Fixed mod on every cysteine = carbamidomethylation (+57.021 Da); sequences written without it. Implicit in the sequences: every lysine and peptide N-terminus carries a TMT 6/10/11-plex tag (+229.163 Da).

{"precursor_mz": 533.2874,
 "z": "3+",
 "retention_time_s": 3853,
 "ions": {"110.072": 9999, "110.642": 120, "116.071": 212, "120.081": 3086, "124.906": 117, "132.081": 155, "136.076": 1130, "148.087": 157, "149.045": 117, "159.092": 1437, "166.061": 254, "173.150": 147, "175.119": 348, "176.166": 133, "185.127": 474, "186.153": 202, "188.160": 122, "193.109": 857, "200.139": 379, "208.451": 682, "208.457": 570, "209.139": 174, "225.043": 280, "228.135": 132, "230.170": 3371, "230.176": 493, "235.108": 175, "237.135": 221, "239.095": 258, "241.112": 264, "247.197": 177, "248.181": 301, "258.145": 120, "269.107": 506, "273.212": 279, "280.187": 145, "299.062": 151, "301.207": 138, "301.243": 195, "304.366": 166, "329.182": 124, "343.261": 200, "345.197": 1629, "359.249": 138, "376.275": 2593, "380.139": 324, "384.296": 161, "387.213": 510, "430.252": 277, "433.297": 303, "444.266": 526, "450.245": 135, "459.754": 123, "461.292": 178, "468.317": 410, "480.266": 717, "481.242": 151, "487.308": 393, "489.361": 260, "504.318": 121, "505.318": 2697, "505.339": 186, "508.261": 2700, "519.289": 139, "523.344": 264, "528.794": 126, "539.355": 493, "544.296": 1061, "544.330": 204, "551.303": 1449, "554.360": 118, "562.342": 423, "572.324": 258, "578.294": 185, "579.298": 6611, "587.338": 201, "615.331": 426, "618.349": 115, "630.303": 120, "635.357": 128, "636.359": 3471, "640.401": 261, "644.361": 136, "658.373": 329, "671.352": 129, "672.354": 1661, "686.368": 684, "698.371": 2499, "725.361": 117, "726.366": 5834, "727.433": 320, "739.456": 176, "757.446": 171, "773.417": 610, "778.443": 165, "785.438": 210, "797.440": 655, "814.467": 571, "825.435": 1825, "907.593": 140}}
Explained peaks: 376.275 [y1 +K], 505.318 [y2 +E], 636.359 [y3 +M], 773.417 [y4 +H], 387.213 [y4^2], 345.197 [b1 +D], 508.261 [b2 +Y], 579.298 [b3 +A], 726.366 [b4 +F], 825.435 [b5 +V], 359.249 [y1-NH3], 487.308 [y2-H2O], 618.349 [y3-H2O], 480.266 [a2], 551.303 [a3], 698.371 [a4], 797.440 [a5], 209.139 [int VH-CO], 235.108 [int YA], 237.135 [int VH], 241.112 [int HM-CO], 269.107 [int HM], 481.242 [int YAFV], 110.072 [imm H], 120.081 [imm F], 136.076 [imm Y], 230.170 [tag ion]
Likeliest peptide: DYAFVHMEK (near certain)
Mods: only the fixed ones | Chemical formula: C68[13C]8H114N14[15N]2O19S | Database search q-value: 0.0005 | Protein match: RNA-binding protein 14 (RBM14, Q96PK6) | Location: 113-121

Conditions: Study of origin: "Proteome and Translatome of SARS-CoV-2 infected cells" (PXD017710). Sample: Homo sapiens. Experimental condition: run type: fraction series; material: cells; fraction: 4. Proteolytic enzyme: trypsin. Mass spectrometer: Q Exactive HF. Fragmentation method: HCD.